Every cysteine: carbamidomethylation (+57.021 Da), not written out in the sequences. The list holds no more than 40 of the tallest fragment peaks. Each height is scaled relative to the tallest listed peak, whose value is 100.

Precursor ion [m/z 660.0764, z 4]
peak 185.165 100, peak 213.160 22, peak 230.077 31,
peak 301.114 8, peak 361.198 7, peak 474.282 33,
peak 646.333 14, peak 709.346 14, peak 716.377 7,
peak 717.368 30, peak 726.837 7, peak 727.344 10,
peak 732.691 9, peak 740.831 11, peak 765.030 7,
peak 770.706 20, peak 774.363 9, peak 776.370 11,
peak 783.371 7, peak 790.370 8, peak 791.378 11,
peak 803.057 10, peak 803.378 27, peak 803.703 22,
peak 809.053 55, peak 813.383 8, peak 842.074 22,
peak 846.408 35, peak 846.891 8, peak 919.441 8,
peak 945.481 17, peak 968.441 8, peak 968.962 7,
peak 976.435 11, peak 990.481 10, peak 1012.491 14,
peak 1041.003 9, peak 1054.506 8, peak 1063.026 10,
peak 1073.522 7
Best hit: no peptide assigned
Observed mass: 2636.276 Da

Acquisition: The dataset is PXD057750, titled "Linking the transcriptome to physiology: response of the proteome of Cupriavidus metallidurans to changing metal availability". The biological material was derived from Cupriavidus metallidurans CH34. Sample conditions: medium: Tris-buffered mineral salt medium with sodium gluconate. Digestion protease: trypsin. MS/MS on Orbitrap Exploris 480, fragmentation by HCD.